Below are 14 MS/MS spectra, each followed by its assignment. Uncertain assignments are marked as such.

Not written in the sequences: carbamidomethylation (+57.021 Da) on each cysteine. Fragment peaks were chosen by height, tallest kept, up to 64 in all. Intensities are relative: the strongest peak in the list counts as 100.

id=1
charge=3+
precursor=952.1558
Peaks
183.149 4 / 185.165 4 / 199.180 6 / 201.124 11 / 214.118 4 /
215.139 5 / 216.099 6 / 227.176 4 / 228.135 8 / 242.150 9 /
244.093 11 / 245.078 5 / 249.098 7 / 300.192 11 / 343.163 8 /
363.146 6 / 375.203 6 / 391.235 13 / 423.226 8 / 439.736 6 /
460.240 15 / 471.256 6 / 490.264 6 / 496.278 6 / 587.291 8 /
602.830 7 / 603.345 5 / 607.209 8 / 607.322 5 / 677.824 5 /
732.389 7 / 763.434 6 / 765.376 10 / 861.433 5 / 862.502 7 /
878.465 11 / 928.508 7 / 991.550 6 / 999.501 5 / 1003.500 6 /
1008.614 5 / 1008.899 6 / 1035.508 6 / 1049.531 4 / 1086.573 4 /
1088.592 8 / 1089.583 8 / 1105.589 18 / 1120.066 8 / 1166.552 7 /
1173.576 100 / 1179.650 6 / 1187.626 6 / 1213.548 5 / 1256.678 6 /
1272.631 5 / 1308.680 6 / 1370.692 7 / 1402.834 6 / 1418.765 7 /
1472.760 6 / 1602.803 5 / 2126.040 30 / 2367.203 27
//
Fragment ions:
  1173.576 y10
  1105.589 b10
  244.093 b2
  878.465 b8
  765.376 b7
  423.226 internal PPLD
  587.291 y10++
  343.163 b3
  1418.765 b13
  732.389 y6
  490.264 y4
  1187.626 b11-NH3
  991.550 b9
  216.099 a2
  1272.631 y11
  603.345 y5
  861.433 y7
Best hit: QDVPPLDILNVVDYVPTNEEISQQK isolated at M+1 [very strong]
Formula: C126H201N31O44; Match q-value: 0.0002; From protein: Osmolarity two-component system protein SSK1 (SSK1, Q07084)

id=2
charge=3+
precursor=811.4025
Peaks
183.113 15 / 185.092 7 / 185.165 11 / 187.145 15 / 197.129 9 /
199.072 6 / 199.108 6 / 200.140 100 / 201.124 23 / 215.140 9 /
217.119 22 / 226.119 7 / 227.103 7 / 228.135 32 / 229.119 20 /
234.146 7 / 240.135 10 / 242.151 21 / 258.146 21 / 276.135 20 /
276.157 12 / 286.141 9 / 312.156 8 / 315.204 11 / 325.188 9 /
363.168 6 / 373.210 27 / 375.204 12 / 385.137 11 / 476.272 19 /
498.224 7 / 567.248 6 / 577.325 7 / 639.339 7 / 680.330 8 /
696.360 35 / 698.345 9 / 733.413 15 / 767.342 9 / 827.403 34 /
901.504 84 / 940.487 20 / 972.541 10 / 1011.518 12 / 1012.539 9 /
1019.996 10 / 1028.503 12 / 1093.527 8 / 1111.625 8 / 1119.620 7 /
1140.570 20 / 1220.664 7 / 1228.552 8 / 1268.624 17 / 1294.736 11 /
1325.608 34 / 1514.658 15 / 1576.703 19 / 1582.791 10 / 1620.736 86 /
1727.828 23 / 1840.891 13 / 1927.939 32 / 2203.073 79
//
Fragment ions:
  200.140 a2
  2203.073 y19
  696.360 y6
  827.403 y7
  228.135 b2
  1927.939 y17
  201.124 internal SL
  1727.828 y15
  258.146 y2-H2O
  1140.570 y10
  276.135 internal FQ
  940.487 y8
  476.272 y4
  1268.624 y11
  183.113 internal SL-H2O
  1840.891 y16
  1028.503 y18++
  276.157 y2
  1011.518 y9
  375.204 b3
  1019.996 y18-NH3++
  1093.527 y19-NH3++
  639.339 y5
  363.168 internal FQS
Best hit: NIFQSLSEDKQEALMGYSIEK isolated at M+2 [very strong]
Formula: C106H168N26O37S; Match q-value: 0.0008; From protein: Protein BNI1 (BNI1, P41832)

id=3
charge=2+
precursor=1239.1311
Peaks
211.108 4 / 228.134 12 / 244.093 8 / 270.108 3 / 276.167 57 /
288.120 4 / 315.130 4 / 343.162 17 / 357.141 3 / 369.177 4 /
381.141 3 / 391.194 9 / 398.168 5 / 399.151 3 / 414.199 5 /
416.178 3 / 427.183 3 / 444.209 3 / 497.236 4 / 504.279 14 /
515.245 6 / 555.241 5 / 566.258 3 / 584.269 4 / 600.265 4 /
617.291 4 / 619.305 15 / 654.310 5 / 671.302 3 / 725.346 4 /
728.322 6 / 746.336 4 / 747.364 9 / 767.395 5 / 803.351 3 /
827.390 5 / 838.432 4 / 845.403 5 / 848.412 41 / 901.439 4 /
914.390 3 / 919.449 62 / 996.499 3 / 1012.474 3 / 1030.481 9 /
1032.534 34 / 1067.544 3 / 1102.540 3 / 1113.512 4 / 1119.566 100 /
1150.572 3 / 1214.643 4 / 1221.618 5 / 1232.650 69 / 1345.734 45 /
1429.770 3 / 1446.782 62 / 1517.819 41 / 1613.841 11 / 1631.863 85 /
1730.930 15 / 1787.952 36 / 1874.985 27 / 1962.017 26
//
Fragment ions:
  1119.566 y10
  1631.863 y15
  1232.650 y11
  919.449 y8
  1446.782 y13
  276.167 y2
  1345.734 y12
  848.412 y7
  1517.819 y14
  1787.952 y17
  1032.534 y9
  1874.985 y18
  1962.017 y19
  343.162 b3
  1730.930 y16
  619.305 y5
  504.279 y4
  228.134 b2
  1613.841 y15-H2O
  391.194 y3
  747.364 y6
  1030.481 b11
  244.093 internal QD
  515.245 b5
  728.322 b8-H2O
  827.390 b9-H2O
  414.199 b4
  845.403 b9
  584.269 b6-H2O
  1214.643 y11-H2O
  746.336 b8
  288.120 internal DAT
  315.130 internal QDA
  211.108 b2-NH3
  497.236 b5-H2O
  1113.512 b12-H2O
  901.439 y8-H2O
  1012.474 b11-H2O
  270.108 internal DAT-H2O
  671.302 b7-H2O
  416.178 internal QDAT
  1102.540 y10-NH3
Best hit: VQDATSSGVNATLLSLATQDIDTR isolated at M+1 [very strong]
Formula: C102H174N30O41; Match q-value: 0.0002; From protein: Pre-rRNA-processing protein IPI1 (IPI1, P38803)

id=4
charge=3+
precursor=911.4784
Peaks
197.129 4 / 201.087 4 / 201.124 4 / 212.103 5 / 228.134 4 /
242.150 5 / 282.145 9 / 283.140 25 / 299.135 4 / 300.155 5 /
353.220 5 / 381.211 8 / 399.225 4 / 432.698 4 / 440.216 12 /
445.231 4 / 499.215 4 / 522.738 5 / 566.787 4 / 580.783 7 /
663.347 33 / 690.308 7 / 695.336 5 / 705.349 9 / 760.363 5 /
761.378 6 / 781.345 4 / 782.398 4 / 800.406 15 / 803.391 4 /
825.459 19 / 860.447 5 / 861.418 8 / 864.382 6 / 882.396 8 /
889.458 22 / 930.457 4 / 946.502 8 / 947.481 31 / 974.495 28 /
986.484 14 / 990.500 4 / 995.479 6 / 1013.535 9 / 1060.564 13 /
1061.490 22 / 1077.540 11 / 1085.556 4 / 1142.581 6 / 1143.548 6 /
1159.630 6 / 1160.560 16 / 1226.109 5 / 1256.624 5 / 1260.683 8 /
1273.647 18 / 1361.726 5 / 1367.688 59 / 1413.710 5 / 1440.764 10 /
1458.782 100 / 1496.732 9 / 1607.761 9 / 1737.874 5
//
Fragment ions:
  1458.782 y13
  947.481 y8
  1061.490 b9
  1273.647 b11
  1160.560 b10
  1060.564 y9
  1440.764 y13-H2O
  282.145 internal PTT-H2O
  1260.683 y11
  580.783 b10++
  761.378 y6
  1159.630 y10
  1361.726 y12
  1256.624 b11-NH3
  522.738 b9-NH3++
  860.447 y7
  300.155 internal PTT
  930.457 y8-NH3
  399.225 internal PTTV
  201.087 b2
Best hit: EAFEDKINNVIPTTVLSVDEQNKK isolated at M+1 [strong]
Formula: C119H195N31O42; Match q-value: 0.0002; From protein: rRNA biogenesis protein RRP5 (RRP5, Q05022)

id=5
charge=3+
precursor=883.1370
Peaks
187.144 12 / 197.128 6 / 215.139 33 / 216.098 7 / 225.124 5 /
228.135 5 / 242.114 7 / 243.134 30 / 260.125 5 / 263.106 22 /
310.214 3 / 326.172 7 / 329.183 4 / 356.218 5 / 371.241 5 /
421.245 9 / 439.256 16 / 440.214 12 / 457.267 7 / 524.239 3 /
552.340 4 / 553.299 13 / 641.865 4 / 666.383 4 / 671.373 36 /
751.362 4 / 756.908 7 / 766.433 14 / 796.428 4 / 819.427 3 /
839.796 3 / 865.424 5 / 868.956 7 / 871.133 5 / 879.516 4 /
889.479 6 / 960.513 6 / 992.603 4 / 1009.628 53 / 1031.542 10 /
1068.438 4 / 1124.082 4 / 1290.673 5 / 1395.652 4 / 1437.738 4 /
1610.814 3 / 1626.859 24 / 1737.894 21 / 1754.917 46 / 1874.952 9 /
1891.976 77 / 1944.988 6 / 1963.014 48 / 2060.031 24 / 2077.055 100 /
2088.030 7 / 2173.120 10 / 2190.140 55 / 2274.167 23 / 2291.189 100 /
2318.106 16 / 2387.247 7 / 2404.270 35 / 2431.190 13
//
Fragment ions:
  2077.055 y19
  2291.189 y21
  1891.976 y17
  2190.140 y20
  1009.628 y9
  1963.014 y18
  1754.917 y16
  2404.270 y22
  215.139 a2
  243.134 b2
  1626.859 y15
  2060.031 y19-NH3
  2274.167 y21-NH3
  1737.894 y16-NH3
  439.256 b4-H2O
  766.433 y7-NH3
  2173.120 y20-NH3
  1874.952 y17-NH3
  216.098 internal NT
  868.956 y16-H2O++
  457.267 b4
  756.908 y14++
  2387.247 y22-NH3
  197.128 internal PV
  1944.988 y18-H2O
  228.135 internal LN
  356.218 b3
  225.124 b2-H2O
  371.241 y3
  992.603 y9-NH3
  329.183 internal TLN
  666.383 b6-H2O
  552.340 b5-H2O
  879.516 y8-NH3
  641.865 y12++
  839.796 y23+++
Best hit: ELITLNAHQNTETGDILGAQRPVR isolated at M+1 [very strong]
Formula: C112H188N36O38; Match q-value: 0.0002; From protein: Midasin (MDN1, Q12019)

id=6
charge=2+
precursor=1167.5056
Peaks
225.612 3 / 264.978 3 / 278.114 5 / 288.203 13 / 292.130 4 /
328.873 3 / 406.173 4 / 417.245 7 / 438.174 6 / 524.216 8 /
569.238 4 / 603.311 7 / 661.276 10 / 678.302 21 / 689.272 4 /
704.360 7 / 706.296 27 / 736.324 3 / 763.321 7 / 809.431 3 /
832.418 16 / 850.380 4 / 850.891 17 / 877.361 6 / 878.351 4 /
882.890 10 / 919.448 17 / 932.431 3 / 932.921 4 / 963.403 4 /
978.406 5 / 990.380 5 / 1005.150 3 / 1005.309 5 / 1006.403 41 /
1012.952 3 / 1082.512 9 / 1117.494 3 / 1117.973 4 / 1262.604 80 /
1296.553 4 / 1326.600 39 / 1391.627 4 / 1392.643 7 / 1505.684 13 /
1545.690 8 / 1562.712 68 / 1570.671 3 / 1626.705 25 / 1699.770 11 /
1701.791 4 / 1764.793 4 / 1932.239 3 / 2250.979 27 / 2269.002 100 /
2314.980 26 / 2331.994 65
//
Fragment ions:
  1262.604 y12-CH4SO
  1562.712 y15-CH4SO
  2331.994 p
  1006.403 b9
  1326.600 y12
  706.296 b6
  1626.705 y15
  678.302 a6
  919.448 y9
  832.418 y8
  288.203 y2
  1505.684 y14-CH4SO
  1699.770 y16-CH4SO
  1082.512 y10
  417.245 y3
  704.360 y6
  603.311 y5
  763.321 b7
  877.361 b8
  438.174 internal HGNE
  978.406 a9
  406.173 b4
  292.130 b3
  569.238 b5
  689.272 b6-NH3
Best hit: AGYNYHGNEPM[Oxidation]YSGATGEELR isolated at M+2 [very strong]
Formula: C99H142N28O36S; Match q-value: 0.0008; From protein: DNA-directed RNA polymerase I subunit RPA135 (RPA135, P22138)

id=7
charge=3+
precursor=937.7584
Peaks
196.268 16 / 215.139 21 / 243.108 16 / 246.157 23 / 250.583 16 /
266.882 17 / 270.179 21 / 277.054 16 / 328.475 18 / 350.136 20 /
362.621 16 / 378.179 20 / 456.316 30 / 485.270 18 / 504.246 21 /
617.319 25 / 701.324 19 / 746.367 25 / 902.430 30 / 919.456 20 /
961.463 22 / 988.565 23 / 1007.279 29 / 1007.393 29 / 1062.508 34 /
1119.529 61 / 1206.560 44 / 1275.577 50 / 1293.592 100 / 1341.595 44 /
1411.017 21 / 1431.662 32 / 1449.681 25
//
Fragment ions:
  1293.592 y12
  1119.529 y10
  1275.577 y12-H2O
  1341.595 y24++
  1206.560 y11
  1062.508 y9
  1431.662 y14-H2O
  746.367 y6
  617.319 y5
  1449.681 y14
  246.157 y2
  961.463 y8
  504.246 y4
  350.136 internal AYD
  701.324 b7-NH3
  243.108 b3
Best hit: AGNYQLAYDYAMGVSSGTSQEIEEAR isolated at M+1 [strong]
Formula: C119H180N32O45S; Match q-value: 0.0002; From protein: Anaphase-promoting complex subunit CDC23 (CDC23, P16522)

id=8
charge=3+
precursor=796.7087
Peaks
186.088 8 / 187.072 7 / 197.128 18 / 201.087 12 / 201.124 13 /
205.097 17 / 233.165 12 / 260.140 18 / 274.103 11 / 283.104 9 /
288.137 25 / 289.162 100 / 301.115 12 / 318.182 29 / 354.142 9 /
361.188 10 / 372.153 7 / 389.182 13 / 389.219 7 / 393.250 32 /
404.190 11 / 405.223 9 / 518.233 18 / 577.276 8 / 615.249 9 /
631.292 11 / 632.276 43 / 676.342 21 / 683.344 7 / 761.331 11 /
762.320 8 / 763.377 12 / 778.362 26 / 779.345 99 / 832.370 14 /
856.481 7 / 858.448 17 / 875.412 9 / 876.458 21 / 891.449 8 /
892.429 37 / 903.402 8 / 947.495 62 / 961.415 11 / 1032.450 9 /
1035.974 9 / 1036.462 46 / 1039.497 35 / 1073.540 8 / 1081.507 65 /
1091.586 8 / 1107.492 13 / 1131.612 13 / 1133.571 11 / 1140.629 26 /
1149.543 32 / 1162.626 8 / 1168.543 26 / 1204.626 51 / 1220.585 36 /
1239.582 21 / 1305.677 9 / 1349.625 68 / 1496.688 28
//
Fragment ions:
  289.162 y2
  779.345 y6
  1349.625 b13
  1036.462 b10
  632.276 y5
  892.429 y7
  1220.585 b12
  1039.497 y8
  1149.543 b11
  318.182 b3
  1496.688 b14
  1168.543 y9
  1239.582 y10
  518.233 y4
  205.097 b2
  201.087 internal AE
  274.103 internal ASD
  404.190 y3
  615.249 y5-NH3
  1035.974 y18++
  762.320 y6-NH3
  389.219 b4
Best hit: GFIASDSDKDIAEFLFNNN[Deamidated]NR [strong]
Formula: C104H154N28O37; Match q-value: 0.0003; From protein: ARF guanine-nucleotide exchange factor 2 (GEA2, P39993)

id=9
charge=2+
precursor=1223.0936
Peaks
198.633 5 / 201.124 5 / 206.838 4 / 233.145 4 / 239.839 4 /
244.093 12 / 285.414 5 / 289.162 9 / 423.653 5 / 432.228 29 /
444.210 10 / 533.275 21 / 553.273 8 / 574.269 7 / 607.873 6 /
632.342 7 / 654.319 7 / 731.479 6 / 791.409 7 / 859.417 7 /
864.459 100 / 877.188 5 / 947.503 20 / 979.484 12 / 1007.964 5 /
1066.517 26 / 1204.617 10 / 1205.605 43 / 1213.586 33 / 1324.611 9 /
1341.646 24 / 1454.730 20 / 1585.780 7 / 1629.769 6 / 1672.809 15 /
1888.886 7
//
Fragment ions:
  864.459 y7
  1213.586 y10
  1066.517 y9
  1341.646 y11
  1454.730 y12
  1672.809 y14
  244.093 internal QD
  979.484 y8
  444.210 b4
  1324.611 y11-NH3
  289.162 y2
  553.273 y4
  859.417 b8
  1585.780 y13
  654.319 y5
  201.124 b2
Best hit: SIQDLTNSMLQFSDPLTTYNR isolated at M+1 [very strong]
Formula: C105H166N28O37S; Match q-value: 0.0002; From protein: Autophagy-related protein 2 (ATG2, P53855)

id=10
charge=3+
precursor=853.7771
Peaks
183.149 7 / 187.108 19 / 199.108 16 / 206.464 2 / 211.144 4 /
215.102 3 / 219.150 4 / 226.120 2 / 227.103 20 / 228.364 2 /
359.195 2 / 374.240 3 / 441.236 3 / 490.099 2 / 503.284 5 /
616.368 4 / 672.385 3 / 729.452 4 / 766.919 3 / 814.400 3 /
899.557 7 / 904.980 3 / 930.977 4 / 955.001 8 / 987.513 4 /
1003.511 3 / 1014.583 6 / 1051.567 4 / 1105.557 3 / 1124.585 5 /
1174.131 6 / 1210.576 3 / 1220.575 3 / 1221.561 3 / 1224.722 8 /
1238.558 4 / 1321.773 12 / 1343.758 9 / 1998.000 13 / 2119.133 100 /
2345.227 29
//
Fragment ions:
  2119.133 y19
  2345.227 y21
  227.103 internal PE
  187.108 a2
  199.108 internal PE-CO
  1321.773 y12
  955.001 y17++
  1224.722 y11
  899.557 y8
  183.149 internal PI-CO
  1014.583 y9
  503.284 y4
  1124.585 y20++
  729.452 y6
  1238.558 b11
  616.368 y5
  211.144 internal PI
  441.236 internal EPIT
  374.240 y3
  215.102 b2
Best hit: DVPEPITEFTSPPLDGLLLENIK, carrying a sodium ion in place of a proton (+21.982 Da) at an undetermined site [strong]
From protein: ATP-dependent RNA helicase DED1 (DED1, P06634)

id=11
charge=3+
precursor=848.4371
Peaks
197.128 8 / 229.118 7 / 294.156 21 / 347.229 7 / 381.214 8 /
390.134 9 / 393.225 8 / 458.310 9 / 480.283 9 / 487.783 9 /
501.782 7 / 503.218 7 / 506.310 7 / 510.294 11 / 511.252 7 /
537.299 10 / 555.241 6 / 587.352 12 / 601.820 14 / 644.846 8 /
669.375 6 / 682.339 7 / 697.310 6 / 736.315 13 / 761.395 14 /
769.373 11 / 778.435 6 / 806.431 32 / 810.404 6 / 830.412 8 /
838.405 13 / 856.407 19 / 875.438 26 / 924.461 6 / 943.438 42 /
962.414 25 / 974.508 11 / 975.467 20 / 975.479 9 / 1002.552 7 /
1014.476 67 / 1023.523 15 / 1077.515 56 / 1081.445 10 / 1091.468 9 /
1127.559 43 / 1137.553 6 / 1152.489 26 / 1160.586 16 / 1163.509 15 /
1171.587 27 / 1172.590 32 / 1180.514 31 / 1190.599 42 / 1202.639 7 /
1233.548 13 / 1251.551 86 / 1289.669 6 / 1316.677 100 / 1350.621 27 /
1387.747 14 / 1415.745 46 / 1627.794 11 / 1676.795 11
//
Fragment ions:
  1316.677 b12
  1014.476 y10
  1415.745 b13
  1127.559 y11
  943.438 y9
  806.431 b7
  294.156 b3
  856.407 y8
  1387.747 a13
  601.820 b11++
  769.373 y7
  510.294 y4
  537.299 b10++
  393.225 b4
  197.128 internal PV
  347.229 y3
  511.252 internal PVAEN
  506.310 b5
  1202.639 b11
  501.782 b9++
  682.339 y6
  1002.552 b9
  669.375 b6
  778.435 a7
Best hit: VGHVLYHPVAENVLASSSGDYTVK isolated at M+1 [very strong]
Formula: C114H176N30O36; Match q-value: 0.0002; From protein: Coronin-like protein (CRN1, Q06440)

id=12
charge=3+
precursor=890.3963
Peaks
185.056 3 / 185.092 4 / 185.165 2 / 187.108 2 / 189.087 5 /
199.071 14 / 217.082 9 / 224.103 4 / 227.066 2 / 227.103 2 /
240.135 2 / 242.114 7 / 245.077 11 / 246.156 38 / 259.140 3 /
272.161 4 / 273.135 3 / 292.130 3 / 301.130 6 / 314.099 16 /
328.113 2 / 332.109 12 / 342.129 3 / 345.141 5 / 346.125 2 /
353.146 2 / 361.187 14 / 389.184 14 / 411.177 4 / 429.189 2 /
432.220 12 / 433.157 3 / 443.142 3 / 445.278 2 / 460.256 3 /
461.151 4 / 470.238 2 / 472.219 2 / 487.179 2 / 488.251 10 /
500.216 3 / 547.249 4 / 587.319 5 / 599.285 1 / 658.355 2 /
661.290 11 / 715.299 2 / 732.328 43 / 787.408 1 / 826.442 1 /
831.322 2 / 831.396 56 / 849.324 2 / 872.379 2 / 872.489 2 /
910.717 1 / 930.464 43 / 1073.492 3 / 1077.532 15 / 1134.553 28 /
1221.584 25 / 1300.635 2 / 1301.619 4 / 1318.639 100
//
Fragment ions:
  732.328 y14++
  199.071 b2-H2O
  217.082 b2
  189.087 a2
  433.157 b4
  328.113 b3-H2O
  346.125 b3
Best hit: ESESSKSQVDGAGDVSNEEIAADDTK isolated at M+1 [very weak]

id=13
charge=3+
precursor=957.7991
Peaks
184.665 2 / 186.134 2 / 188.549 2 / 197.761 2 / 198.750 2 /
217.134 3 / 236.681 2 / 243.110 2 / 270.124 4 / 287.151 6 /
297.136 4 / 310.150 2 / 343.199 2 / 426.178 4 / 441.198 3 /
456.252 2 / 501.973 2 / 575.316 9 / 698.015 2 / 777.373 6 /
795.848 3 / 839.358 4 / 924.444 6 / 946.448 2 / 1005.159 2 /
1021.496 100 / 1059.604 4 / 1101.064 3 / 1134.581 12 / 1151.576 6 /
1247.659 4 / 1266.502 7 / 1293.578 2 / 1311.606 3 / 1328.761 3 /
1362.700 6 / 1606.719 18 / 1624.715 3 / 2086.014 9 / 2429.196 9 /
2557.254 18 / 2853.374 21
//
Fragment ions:
  1021.496 y9
  1606.719 b13-H2O
  2557.254 y22
  1134.581 y10
  575.316 y5
  2429.196 y21
  2086.014 y18
  1266.502 b10-NH3
  287.151 a2
  924.444 y8
  1362.700 y12
  777.373 y7
  426.178 b3-NH3
  1247.659 y11
  297.136 b2-H2O
Best hit: QWQETLSQMELLDLLPFSDELSAR + a sodium ion in place of a proton (+21.982 Da) (site open) [weak]

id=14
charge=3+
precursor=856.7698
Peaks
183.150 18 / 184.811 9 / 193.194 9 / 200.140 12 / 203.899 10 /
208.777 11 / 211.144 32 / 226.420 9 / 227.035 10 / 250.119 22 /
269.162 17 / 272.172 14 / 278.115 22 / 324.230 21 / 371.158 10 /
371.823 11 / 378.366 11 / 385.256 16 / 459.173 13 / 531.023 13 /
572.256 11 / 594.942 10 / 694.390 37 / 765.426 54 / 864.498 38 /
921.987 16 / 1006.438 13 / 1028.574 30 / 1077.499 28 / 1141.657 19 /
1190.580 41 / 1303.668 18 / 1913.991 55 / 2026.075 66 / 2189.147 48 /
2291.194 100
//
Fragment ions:
  2291.194 y21
  1913.991 y18
  765.426 y7
  864.498 y8
  694.390 y6
  278.115 b2
  250.119 a2
  921.987 y17++
Best hit: NYTYLATENISLADLVAASIFTR with a sodium ion in place of a proton (+21.982 Da); the site is not settled [weak]

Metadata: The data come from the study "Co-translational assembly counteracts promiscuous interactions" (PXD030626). The sample material stems from Saccharomyces cerevisiae. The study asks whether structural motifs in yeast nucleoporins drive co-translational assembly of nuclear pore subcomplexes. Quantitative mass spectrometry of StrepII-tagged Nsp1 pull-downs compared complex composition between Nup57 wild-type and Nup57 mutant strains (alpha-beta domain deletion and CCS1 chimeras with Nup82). The enzyme used for digestion was trypsin. The instrument used was Orbitrap Fusion Lumos. Processing: isotope clusters collapsed and converted to charge 1; other peaks left as measured.